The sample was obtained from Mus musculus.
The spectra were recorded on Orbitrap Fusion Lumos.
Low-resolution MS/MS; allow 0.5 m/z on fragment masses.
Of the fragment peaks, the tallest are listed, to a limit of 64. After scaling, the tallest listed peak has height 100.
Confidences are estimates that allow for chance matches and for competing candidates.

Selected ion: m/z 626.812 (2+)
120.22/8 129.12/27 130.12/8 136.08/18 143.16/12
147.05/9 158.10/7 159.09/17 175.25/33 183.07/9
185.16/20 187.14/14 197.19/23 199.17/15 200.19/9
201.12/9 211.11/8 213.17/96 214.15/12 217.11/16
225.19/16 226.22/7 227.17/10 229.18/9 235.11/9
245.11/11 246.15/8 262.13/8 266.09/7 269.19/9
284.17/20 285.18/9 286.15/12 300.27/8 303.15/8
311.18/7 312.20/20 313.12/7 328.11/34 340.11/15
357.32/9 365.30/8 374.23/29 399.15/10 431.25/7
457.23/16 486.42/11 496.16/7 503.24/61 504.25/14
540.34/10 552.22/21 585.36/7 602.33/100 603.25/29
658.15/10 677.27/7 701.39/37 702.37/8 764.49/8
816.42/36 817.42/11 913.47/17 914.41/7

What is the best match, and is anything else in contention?
[-17.0265]-QIDPDVVEAQR
Chance of being right: 99%

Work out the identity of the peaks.
y1-NH3: 158.10
y1: 175.25
a2: 197.19
b2: 225.19
y2-NH3: 286.15
y2: 303.15
a3: 312.20
b3: 340.11
y3: 374.23
y8++: 457.23
y4: 503.24
y4 isotope: 504.25
b5: 552.22
y5-NH3: 585.36
y5: 602.33
y5 isotope: 603.25
y6: 701.39
y6 isotope: 702.37
y7: 816.42
y7 isotope: 817.42
y8: 913.47
y8 isotope: 914.41